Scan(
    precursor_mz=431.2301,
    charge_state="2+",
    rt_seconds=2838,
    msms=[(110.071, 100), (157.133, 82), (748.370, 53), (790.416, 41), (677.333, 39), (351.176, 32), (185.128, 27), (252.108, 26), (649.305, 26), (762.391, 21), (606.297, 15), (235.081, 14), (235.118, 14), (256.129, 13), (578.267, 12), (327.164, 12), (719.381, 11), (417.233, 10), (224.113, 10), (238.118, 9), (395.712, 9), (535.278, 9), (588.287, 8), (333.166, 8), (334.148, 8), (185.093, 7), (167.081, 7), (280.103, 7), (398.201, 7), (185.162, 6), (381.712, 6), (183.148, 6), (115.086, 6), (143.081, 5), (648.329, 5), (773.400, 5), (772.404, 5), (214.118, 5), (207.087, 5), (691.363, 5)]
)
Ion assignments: -
Call: no peptide assigned
Precursor neutral mass: 860.446 Da

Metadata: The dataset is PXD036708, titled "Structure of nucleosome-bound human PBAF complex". Source species: Homo sapiens. Sample conditions: strain: Expi293F; material: purified recombinant PBAF complex bound to acetylated nucleosome; treatment: DSS cross-linking with ADP-BeF3. The proteins were cleaved with trypsin. Data were collected with HCD fragmentation on Q Exactive.